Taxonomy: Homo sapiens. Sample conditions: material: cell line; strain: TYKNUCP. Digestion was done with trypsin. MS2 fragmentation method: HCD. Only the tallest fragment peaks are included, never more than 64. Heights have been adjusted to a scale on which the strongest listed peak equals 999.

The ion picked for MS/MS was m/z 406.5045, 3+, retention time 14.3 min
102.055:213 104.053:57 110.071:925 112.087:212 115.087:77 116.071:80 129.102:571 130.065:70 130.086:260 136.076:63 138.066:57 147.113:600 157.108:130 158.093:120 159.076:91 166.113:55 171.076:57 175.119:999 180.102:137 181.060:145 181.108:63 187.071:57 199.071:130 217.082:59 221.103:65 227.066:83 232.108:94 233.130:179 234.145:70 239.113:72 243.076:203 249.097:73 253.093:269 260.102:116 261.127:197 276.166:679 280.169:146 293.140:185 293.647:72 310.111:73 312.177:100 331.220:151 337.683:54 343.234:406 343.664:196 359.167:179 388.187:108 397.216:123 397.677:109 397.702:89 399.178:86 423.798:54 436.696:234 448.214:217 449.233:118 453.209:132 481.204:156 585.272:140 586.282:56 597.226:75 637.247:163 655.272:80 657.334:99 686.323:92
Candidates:
1) EDTGETHGDTR, 99%
PTMs: none; Elemental formula: C46H72N16O23; Monoisotopic mass: 1216.4956 Da; Intensity explained: 41%; Source protein: Serum response factor-binding protein 1 (SRFBP1, Q8NEF9); Protein positions: 317-327; Protein's organism: Homo sapiens
Peak annotations:
ion	m/z
y1	175.119
y2	276.166
y4	448.214
y5	585.272
y5 2+	293.140
y6	686.323
y6 2+	343.664
y8 2+	436.696
y1-H2O	157.108
y1-NH3	158.093
y7-H2O 2+	399.178
b2-H2O	227.066
a1	102.055
a2	217.082
immonium H	110.071
immonium R-NH3	112.087